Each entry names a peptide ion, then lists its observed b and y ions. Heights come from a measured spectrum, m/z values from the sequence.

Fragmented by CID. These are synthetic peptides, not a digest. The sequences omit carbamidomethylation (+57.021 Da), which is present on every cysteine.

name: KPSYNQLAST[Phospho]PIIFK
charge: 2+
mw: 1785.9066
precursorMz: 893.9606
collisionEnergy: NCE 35
mz:294.1812 ab:18 y2
mz:313.1870 ab:2 b3
mz:407.2653 ab:16 y3
mz:416.2216 ab:3 b7^2+
mz:443.2277 ab:6 y7^2+
mz:476.2504 ab:6 b4
mz:478.7463 ab:3 y8^2+
mz:495.2562 ab:4 b9^2+
mz:520.3494 ab:9 y4
mz:535.2883 ab:2 y9^2+
mz:585.7632 ab:6 b10^2+
mz:590.2933 ab:10 b5
mz:599.3176 ab:6 y10^2+
mz:617.4021 ab:100 y5
mz:634.2896 ab:15 b11^2+
mz:656.3391 ab:3 y11^2+
mz:690.8316 ab:4 b12^2+
mz:718.3519 ab:10 b6
mz:737.8707 ab:6 y12^2+
mz:747.3736 ab:11 b13^2+
mz:781.3867 ab:13 y13^2+
mz:798.4161 ab:19 y6
mz:820.9078 ab:21 b14^2+
mz:829.9131 ab:67 y14^2+
mz:831.4359 ab:36 b7
mz:885.4481 ab:52 y7
mz:902.4730 ab:14 b8
mz:956.4853 ab:13 y8
mz:989.5051 ab:5 b9
mz:1069.5693 ab:9 y9
mz:1170.5190 ab:9 b10
mz:1197.6279 ab:4 y10
mz:1267.5719 ab:2 b11
mz:1311.6708 ab:3 y11
mz:1380.6559 ab:7 b12
mz:1474.7341 ab:11 y12
mz:1493.7400 ab:16 b13
mz:1561.7662 ab:27 y13
mz:1640.8083 ab:6 b14
mz:1658.8190 ab:3 y14

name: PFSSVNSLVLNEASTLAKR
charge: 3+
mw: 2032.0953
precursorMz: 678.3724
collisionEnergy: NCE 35
mz:245.1284 ab:5 b2
mz:332.1605 ab:2 b3
mz:373.7296 ab:1 y7^2+
mz:374.2510 ab:2 y3
mz:487.3351 ab:2 y4
mz:495.2724 ab:2 y9^2+
mz:518.2609 ab:1 b5
mz:551.8144 ab:3 y10^2+
mz:588.3828 ab:2 y5
mz:601.3486 ab:3 y11^2+
mz:632.3038 ab:2 b6
mz:657.8906 ab:4 y12^2+
mz:701.4066 ab:5 y13^2+
mz:746.4519 ab:5 y7
mz:758.4281 ab:15 y14^2+
mz:807.9623 ab:7 y15^2+
mz:832.4199 ab:3 b8
mz:851.4783 ab:14 y16^2+
mz:875.4945 ab:3 y8
mz:894.9943 ab:100 y17^2+
mz:931.4883 ab:3 b9
mz:968.5286 ab:21 y18^2+
mz:989.5374 ab:4 y9
mz:1102.6215 ab:3 y10
mz:1201.6899 ab:1 y11

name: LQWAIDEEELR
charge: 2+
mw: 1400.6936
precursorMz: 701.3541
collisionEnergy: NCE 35
mz:242.1499 ab:20 b2
mz:288.2030 ab:4 y2
mz:417.2456 ab:5 y3
mz:428.2292 ab:13 b3
mz:499.2664 ab:19 b4
mz:546.2882 ab:8 y4
mz:580.7828 ab:22 y9^2+
mz:612.3504 ab:21 b5
mz:644.8120 ab:6 y10^2+
mz:675.3308 ab:13 y5
mz:727.3774 ab:5 b6
mz:790.3577 ab:57 y6
mz:856.4199 ab:4 b7
mz:903.4418 ab:38 y7
mz:974.4789 ab:39 y8
mz:985.4625 ab:3 b8
mz:1114.5051 ab:4 b9
mz:1160.5582 ab:100 y9
mz:1227.5892 ab:4 b10

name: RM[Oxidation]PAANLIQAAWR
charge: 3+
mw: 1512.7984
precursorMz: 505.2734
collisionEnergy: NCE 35
mz:175.1190 ab:7 y1
mz:201.1019 ab:1 b3^2+
mz:304.1438 ab:1 b2
mz:316.1692 ab:14 y5^2+
mz:329.1605 ab:3 b6^2+
mz:361.1983 ab:25 y2
mz:372.7112 ab:12 y6^2+
mz:385.7025 ab:60 b7^2+
mz:401.1966 ab:2 b3
mz:429.2532 ab:6 y7^2+
mz:432.2354 ab:39 y3
mz:442.2446 ab:81 b8^2+
mz:472.2337 ab:6 b4
mz:486.2747 ab:24 y8^2+
mz:521.7933 ab:2 y9^2+
mz:541.7924 ab:51 b10^2+
mz:543.2708 ab:4 b5
mz:577.3110 ab:19 b11^2+
mz:605.8382 ab:2 y11^2+
mz:631.3311 ab:100 y5
mz:657.3137 ab:11 b6
mz:670.3506 ab:9 b12^2+
mz:744.4152 ab:17 y6
mz:770.3978 ab:34 b7
mz:883.4818 ab:10 b8

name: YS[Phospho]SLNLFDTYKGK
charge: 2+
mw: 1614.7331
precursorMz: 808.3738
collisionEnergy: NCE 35
mz:331.0690 ab:2 b2
mz:332.2292 ab:6 y3
mz:418.1010 ab:1 b3
mz:486.2635 ab:2 y8^2+
mz:495.2926 ab:11 y4
mz:531.1851 ab:5 b4
mz:543.2849 ab:5 y9^2+
mz:596.3402 ab:84 y5
mz:599.8270 ab:7 y10^2+
mz:643.3430 ab:100 y11^2+
mz:645.2280 ab:9 b5
mz:706.8103 ab:8 b11^2+
mz:711.3672 ab:41 y6
mz:726.8422 ab:10 y12^2+
mz:735.3210 ab:4 b12^2+
mz:758.3121 ab:12 b6
mz:858.4356 ab:54 y7
mz:905.3804 ab:8 b7
mz:971.5197 ab:22 y8
mz:1020.4074 ab:25 b8
mz:1085.5626 ab:26 y9
mz:1121.4551 ab:2 b9
mz:1198.6466 ab:8 y10
mz:1284.5184 ab:3 b10
mz:1285.6787 ab:8 y11
mz:1412.6134 ab:8 b11
mz:1452.6770 ab:2 y12
mz:1469.6349 ab:2 b12

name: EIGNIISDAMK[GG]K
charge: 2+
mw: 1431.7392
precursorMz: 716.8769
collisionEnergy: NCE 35
mz:243.1339 ab:12 b2
mz:300.1554 ab:5 b3
mz:389.2507 ab:21 y2
mz:397.1973 ab:11 y6^2+
mz:414.1983 ab:11 b4
mz:453.7393 ab:2 y7^2+
mz:510.2813 ab:38 y8^2+
mz:520.2912 ab:16 y3
mz:527.2824 ab:21 b5
mz:567.3028 ab:9 y9^2+
mz:591.3283 ab:20 y4
mz:595.8135 ab:48 y10^2+
mz:640.3665 ab:12 b6
mz:643.8241 ab:11 b11^2+
mz:652.3556 ab:16 y11^2+
mz:706.3552 ab:20 y5
mz:793.3873 ab:96 y6
mz:842.4254 ab:7 b8
mz:906.4713 ab:100 y7
mz:913.4625 ab:4 b9
mz:1019.5554 ab:14 y8
mz:1044.5031 ab:5 b10
mz:1133.5983 ab:2 y9
mz:1190.6198 ab:10 y10
mz:1286.6409 ab:8 b11

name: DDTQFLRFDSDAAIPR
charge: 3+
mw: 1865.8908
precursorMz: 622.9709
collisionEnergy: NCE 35
mz:175.1190 ab:1 y1
mz:231.0612 ab:4 b2
mz:264.1686 ab:3 y5^2+
mz:272.1717 ab:32 y2
mz:321.6821 ab:2 y6^2+
mz:332.1089 ab:5 b3
mz:365.1981 ab:5 y7^2+
mz:385.2558 ab:47 y3
mz:422.7116 ab:2 y8^2+
mz:438.7141 ab:15 b7^2+
mz:456.2929 ab:84 y4
mz:460.1674 ab:7 b4
mz:496.2458 ab:7 y9^2+
mz:512.2484 ab:7 b8^2+
mz:527.3300 ab:42 y5
mz:569.7618 ab:37 b9^2+
mz:574.2964 ab:37 y10^2+
mz:607.2358 ab:15 b5
mz:613.2778 ab:23 b10^2+
mz:630.8384 ab:38 y11^2+
mz:642.3569 ab:26 y6
mz:670.7913 ab:27 b11^2+
mz:704.3726 ab:66 y12^2+
mz:706.3099 ab:56 b12^2+
mz:720.3199 ab:21 b6
mz:729.3890 ab:35 y7
mz:741.8284 ab:100 b13^2+
mz:768.4019 ab:33 y13^2+
mz:798.3704 ab:60 b14^2+
mz:818.9257 ab:25 y14^2+
mz:844.4159 ab:7 y8
mz:846.8969 ab:4 b15^2+
mz:876.4210 ab:16 b7
mz:991.4843 ab:7 y9
mz:1023.4894 ab:3 b8
mz:1138.5164 ab:5 b9

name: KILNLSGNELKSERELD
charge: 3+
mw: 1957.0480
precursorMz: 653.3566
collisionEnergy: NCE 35
mz:242.1863 ab:2 b2
mz:355.2704 ab:2 b3
mz:438.7247 ab:5 y7^2+
mz:485.2718 ab:2 b9^2+
mz:495.2667 ab:9 y8^2+
mz:532.2725 ab:4 y4
mz:582.3973 ab:3 b5
mz:661.3151 ab:3 y5
mz:669.4294 ab:1 b6
mz:688.8362 ab:11 y12^2+
mz:726.4509 ab:1 b7
mz:745.3783 ab:13 y13^2+
mz:748.3472 ab:30 y6
mz:791.9492 ab:4 b14^2+
mz:802.3997 ab:28 y14^2+
mz:840.4938 ab:3 b8
mz:856.4705 ab:3 b15^2+
mz:858.9418 ab:100 y15^2+
mz:876.4421 ab:10 y7
mz:915.4838 ab:63 y16^2+
mz:969.5364 ab:12 b9
mz:989.5262 ab:3 y8
mz:1082.6205 ab:7 b10
mz:1376.6652 ab:1 y12

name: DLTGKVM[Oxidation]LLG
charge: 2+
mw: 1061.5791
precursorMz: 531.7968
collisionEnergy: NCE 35
mz:189.1234 ab:2 y2
mz:229.1183 ab:8 b2
mz:302.2074 ab:2 y3
mz:330.1660 ab:5 b3
mz:367.2175 ab:1 y7^2+
mz:437.7388 ab:26 b8^2+
mz:449.2428 ab:2 y4
mz:474.2834 ab:1 y9^2+
mz:494.2808 ab:100 b9^2+
mz:515.2824 ab:3 b5
mz:548.3112 ab:2 y5
mz:614.3508 ab:2 b6
mz:676.4062 ab:2 y6
mz:733.4277 ab:12 y7
mz:761.3862 ab:5 b7
mz:834.4753 ab:24 y8
mz:874.4703 ab:34 b8

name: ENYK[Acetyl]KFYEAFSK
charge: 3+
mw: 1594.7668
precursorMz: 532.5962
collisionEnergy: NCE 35
mz:226.6288 ab:3 y4^2+
mz:234.1448 ab:4 y2
mz:244.0928 ab:2 b2
mz:291.1501 ab:2 y5^2+
mz:372.6818 ab:13 y6^2+
mz:381.2133 ab:10 y3
mz:407.1561 ab:1 b3
mz:426.7162 ab:1 b6^2+
mz:446.2160 ab:10 y7^2+
mz:452.2504 ab:35 y4
mz:508.2478 ab:2 b7^2+
mz:510.2635 ab:100 y8^2+
mz:572.7691 ab:1 b8^2+
mz:581.2930 ab:66 y5
mz:595.3162 ab:32 y9^2+
mz:676.8479 ab:18 y10^2+
mz:733.8694 ab:2 y11^2+
mz:744.3563 ab:44 y6
mz:891.4247 ab:4 y7

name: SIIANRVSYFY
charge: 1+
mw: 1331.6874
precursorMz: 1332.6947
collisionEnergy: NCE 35
mz:655.3886 ab:39 b6
mz:754.4570 ab:10 b7
mz:834.4145 ab:17 y6
mz:841.4890 ab:10 b8
mz:948.4574 ab:12 y7
mz:1004.5524 ab:29 b9
mz:1019.4945 ab:15 y8
mz:1132.5786 ab:10 y9
mz:1151.6207 ab:100 b10
mz:1245.6626 ab:5 y10

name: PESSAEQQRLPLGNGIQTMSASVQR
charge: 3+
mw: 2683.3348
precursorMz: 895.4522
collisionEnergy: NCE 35
mz:303.1775 ab:3 y2
mz:314.1347 ab:10 b3
mz:324.1772 ab:2 y6^2+
mz:401.1667 ab:2 b4
mz:402.2459 ab:5 y3
mz:440.2213 ab:2 y8^2+
mz:472.2038 ab:5 b5
mz:489.2780 ab:21 y4
mz:507.2360 ab:18 b9^2+
mz:560.3151 ab:16 y5
mz:563.7780 ab:17 b10^2+
mz:589.3033 ab:2 y11^2+
mz:601.2464 ab:11 b6
mz:612.3044 ab:9 b11^2+
mz:646.3248 ab:3 y12^2+
mz:647.3471 ab:55 y6
mz:668.8464 ab:22 b12^2+
mz:674.8355 ab:6 y13^2+
mz:697.3572 ab:15 b13^2+
mz:729.3050 ab:10 b7
mz:731.3776 ab:5 y14^2+
mz:754.3786 ab:39 b14^2+
mz:778.3876 ab:42 y7
mz:779.9039 ab:65 y15^2+
mz:782.8893 ab:21 b15^2+
mz:836.4460 ab:13 y16^2+
mz:839.4314 ab:64 b16^2+
mz:857.3635 ab:10 b8
mz:879.4353 ab:81 y8
mz:903.4607 ab:4 b17^2+
mz:914.4965 ab:40 y17^2+
mz:953.9845 ab:21 b18^2+
mz:978.5258 ab:29 y18^2+
mz:1007.4938 ab:100 y9
mz:1013.4647 ab:25 b9
mz:1019.5048 ab:15 b19^2+
mz:1042.5551 ab:44 y19^2+
mz:1063.0208 ab:10 b20^2+
mz:1098.5393 ab:27 b21^2+
mz:1107.0764 ab:39 y20^2+
mz:1120.5779 ab:12 y10
mz:1126.5487 ab:73 b10
mz:1142.0553 ab:2 b22^2+
mz:1142.5950 ab:28 y21^2+
mz:1177.5994 ab:52 y11
mz:1186.1110 ab:10 y22^2+
mz:1191.5895 ab:4 b23^2+
mz:1223.6014 ab:3 b11
mz:1229.6270 ab:98 y23^2+
mz:1255.6188 ab:8 b24^2+
mz:1291.6423 ab:9 y12
mz:1294.1483 ab:10 y24^2+
mz:1336.6855 ab:12 b12
mz:1348.6638 ab:21 y13
mz:1393.7070 ab:11 b13
mz:1461.7478 ab:3 y14
mz:1507.7500 ab:4 b14
mz:1558.8007 ab:11 y15
mz:1677.8555 ab:2 b16

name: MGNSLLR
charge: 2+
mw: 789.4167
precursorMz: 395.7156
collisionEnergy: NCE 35
mz:175.1190 ab:10 y1
mz:189.0692 ab:17 b2
mz:288.2030 ab:19 y2
mz:301.6847 ab:4 y5^2+
mz:303.1122 ab:11 b3
mz:390.1442 ab:2 b4
mz:401.2871 ab:16 y3
mz:488.3191 ab:29 y4
mz:503.2282 ab:4 b5
mz:602.3621 ab:47 y5
mz:616.3123 ab:4 b6
mz:659.3835 ab:100 y6